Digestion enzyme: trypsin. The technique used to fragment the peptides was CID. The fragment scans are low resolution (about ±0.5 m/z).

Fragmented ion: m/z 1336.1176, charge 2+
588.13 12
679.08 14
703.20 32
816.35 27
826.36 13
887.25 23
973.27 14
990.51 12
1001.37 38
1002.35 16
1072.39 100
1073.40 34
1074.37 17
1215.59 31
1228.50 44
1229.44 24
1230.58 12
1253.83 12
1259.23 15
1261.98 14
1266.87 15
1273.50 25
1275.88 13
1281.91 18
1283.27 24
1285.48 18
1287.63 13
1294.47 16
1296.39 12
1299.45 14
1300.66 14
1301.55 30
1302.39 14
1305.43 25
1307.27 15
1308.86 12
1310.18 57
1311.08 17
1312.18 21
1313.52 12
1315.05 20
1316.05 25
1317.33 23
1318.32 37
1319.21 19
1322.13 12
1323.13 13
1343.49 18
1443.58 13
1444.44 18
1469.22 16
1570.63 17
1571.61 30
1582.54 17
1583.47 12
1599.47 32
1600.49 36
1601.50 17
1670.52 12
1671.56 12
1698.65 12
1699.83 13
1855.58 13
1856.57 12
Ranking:
- (cam)-IYDDDFFQNLDGVANALDNIDAR, probability 0.70
Interpreted peaks: 588.13 [y_5]; 703.20 [y_6]; 816.35 [y_7]; 887.25 [y_8]; 1001.37 [y_9]; 1072.39 [y_10]; 1228.50 [y_12]; 1343.49 [y_13]; 1570.63 [y_15]; 1698.65 [y_16]; 679.08 [b_5]; 973.27 [b_7]; 1443.58 [b_11]; 1599.47 [b_13]; 1670.52 [b_14]; 1855.58 [b_16]; 1582.54 [b_13-NH3]; 1571.61 [a_13]; 1002.35 [y_9 isotope]; 1073.40 [y_10 isotope]; 1229.44 [y_12 isotope]; 1583.47 [b_13-NH3 isotope]; 1600.49 [b_13 isotope]; 1671.56 [b_14 isotope]; 1699.83 [y_16 isotope]; 1856.57 [b_16 isotope]